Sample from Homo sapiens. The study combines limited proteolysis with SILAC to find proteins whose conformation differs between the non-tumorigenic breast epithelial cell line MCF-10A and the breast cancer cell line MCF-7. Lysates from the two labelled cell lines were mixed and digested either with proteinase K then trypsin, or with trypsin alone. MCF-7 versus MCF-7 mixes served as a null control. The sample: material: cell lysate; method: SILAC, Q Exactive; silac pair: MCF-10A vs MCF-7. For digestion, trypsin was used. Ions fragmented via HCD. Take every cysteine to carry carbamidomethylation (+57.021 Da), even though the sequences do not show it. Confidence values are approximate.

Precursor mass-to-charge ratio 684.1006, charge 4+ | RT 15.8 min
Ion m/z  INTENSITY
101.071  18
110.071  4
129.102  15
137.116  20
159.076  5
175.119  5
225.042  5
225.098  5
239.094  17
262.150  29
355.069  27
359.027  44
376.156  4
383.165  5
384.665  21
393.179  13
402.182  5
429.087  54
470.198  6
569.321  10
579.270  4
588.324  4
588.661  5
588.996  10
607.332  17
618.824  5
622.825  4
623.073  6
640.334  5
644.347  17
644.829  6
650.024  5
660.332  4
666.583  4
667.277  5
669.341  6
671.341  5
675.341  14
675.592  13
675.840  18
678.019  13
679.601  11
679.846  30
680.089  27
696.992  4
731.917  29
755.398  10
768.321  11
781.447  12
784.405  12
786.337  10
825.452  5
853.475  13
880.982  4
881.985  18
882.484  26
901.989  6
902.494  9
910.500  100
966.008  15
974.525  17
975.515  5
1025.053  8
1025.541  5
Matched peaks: y17(2+) = 910.500 | parent-NH3(4+) = 679.846 | y2 = 262.150 | y12(2+) = 731.917 | y16(2+) iso1 = 882.484 | b8-H2O(2+) = 384.665 | immonium Q = 101.071 | y16(2+) = 881.985 | y18(2+) = 974.525 | y17(3+) = 607.332 | y18-NH3(2+) = 966.008 | y15(2+) = 853.475 | y13(2+) = 781.447 | y22(3+) = 784.405 | b8-H2O = 768.321 | parent-H2O(4+) = 679.601 | b8 = 786.337 | y15(3+) = 569.321 | y16(3+) iso2 = 588.996 | y21(3+) = 755.398 | y17-NH3(2+) iso1 = 902.494 | y19(2+) = 1025.053 | y23(4+) iso1 = 623.073 | b5 = 470.198 | y17-NH3(2+) = 901.989 | b4 = 383.165 | y18(3+) = 650.024 | internal SH = 225.098 | b7-H2O = 667.277 | y16(3+) iso1 = 588.661 | b2 = 159.076 | y1 = 175.119 | y5 = 579.270 | immonium H = 110.071 | y16(3+) = 588.324 | y23(4+) = 622.825
Match: ASSHSSQTQGGGSVTKKRKLESTESR
Match confidence: high
Modifications: none
Theoretical neutral mass: 2732.3801 Da
Intensity explained: 58%
Bond coverage: 14 of 25
Observed mass: 2732.373 Da
Order not shown by the fragments: A1-S2, S6-Q7, G12-S13, T15-E21, S22-E24